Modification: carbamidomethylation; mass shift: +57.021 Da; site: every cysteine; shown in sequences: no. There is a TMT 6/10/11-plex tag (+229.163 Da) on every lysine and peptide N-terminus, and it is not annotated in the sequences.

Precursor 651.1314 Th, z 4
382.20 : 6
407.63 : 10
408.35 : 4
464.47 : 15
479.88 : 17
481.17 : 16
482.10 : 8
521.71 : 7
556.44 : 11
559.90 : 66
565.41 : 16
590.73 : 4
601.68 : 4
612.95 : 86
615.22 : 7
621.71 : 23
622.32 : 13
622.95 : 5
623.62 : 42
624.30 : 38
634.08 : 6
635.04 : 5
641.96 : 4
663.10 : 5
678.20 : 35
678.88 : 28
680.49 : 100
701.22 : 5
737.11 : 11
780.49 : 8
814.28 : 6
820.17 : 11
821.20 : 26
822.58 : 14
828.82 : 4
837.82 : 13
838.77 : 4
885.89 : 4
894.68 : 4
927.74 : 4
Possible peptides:
1) SVATLILDSLLQCPIDTRK (near certain)
PTMs: only the fixed ones
Molecular formula: C109[13C]8H203N27[15N]2O34S
Calculated monoisotopic mass: 2600.4977 Da
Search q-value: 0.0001
Protein match: Actin-related protein 10 (Actr10, Q9QZB7)
Residues: 279-297
Taxon: Mus musculus
Neutral mass: 2600.496 Da
Stretches of unproven order: S1-I6, P14-K19
Peak annotations:
ion	m/z
b7²⁺	464.47
y6²⁺	479.88
b9-H2O²⁺	556.44
y7²⁺	559.90
b9²⁺	565.41
b10-H2O²⁺	612.95
b10²⁺	621.71
y8²⁺	624.30
b11²⁺	678.20
y9²⁺	680.49
y10²⁺	737.11
y11²⁺	780.49
b13²⁺	822.58
y12²⁺	837.82
y13²⁺	894.68

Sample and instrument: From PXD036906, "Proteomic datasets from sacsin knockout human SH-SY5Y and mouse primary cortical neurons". Organism: Mus musculus. Proteins were cut into peptides with trypsin. Frag. method: CID. MS2 resolution: low (0.5 m/z tolerance).